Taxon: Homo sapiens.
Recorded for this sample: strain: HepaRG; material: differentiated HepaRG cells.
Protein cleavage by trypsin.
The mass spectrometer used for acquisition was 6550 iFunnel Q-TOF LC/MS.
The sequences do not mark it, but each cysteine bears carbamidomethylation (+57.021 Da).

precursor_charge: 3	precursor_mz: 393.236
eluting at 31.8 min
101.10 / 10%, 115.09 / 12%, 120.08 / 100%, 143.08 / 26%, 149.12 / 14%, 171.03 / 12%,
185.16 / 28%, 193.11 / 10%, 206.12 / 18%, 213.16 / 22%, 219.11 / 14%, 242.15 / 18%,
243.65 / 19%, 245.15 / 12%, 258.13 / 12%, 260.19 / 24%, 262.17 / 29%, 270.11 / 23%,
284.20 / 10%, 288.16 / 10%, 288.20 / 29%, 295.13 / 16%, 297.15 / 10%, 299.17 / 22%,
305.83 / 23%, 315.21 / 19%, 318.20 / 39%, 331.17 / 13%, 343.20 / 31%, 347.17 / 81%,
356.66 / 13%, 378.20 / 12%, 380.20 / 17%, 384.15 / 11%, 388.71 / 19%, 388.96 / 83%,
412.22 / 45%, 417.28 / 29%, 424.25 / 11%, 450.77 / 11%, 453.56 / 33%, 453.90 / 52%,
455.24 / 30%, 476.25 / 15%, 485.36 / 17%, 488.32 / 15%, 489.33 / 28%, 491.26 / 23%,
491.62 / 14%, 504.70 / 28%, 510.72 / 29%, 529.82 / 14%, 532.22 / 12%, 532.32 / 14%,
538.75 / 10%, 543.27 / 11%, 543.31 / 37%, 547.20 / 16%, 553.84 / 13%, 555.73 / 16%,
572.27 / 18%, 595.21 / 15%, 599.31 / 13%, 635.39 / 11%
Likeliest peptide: AAVTSLFAKVK(+43.01)
Assignment confidence: 85%
Chemical formula: C54H92N14O15 | Monoisotopic mass: 1176.6867 Da | Backbone bonds with an ion: 7 of 10 | Source protein: Hemoglobin fetal subunit beta (P02081) | Taxon: Bos taurus | Neutral mass: 1176.686 Da
Labelled peaks:
417.28 y3
488.32 y4
635.39 y5
318.20 y5++
553.84 y10++
143.08 b2
242.15 b3
343.20 b4
543.31 b6
412.22 b5-H2O
115.09 a2
288.16 internal-VTS
120.08 imm F